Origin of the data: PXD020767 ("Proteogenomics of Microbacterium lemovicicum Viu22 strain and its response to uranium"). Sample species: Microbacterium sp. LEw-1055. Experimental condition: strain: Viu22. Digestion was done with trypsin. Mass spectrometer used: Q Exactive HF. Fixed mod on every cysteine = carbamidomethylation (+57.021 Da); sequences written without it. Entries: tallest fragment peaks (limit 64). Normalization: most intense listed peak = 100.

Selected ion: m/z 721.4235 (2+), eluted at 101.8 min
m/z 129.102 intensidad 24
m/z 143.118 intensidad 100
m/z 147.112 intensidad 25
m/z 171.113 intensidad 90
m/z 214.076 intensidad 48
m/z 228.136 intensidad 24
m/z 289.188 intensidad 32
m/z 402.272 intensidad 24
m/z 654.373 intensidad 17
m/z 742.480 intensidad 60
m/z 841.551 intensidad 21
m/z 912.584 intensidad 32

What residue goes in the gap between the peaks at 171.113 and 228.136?
The residue matching the gap of 57.023 is glycine (G), residue mass 57.021.

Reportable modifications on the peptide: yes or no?
No, there is none to report.

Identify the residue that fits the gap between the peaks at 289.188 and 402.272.
Peak-to-peak difference 113.084; matches leucine or isoleucine (L/I), residue mass 113.084.

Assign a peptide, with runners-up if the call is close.
GLGSSGAAVVAGLLAAK
Match probability: 0.99

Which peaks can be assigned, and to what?
a2+ at 143.118; b2+ at 171.113; y8+ at 742.480; y10+ at 912.584; y3+ at 289.188; y1+ at 147.112; y1-H2O+ at 129.102; y4+ at 402.272; b3+ at 228.136; y9+ at 841.551

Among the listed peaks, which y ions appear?
y1, y3, y4, y8, y9 and y10.

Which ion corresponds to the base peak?
The peak at m/z 143.118 is assigned to a2+, which represents the first 2 residues (GL), charge 1+, minus CO.

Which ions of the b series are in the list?
b2 and b3.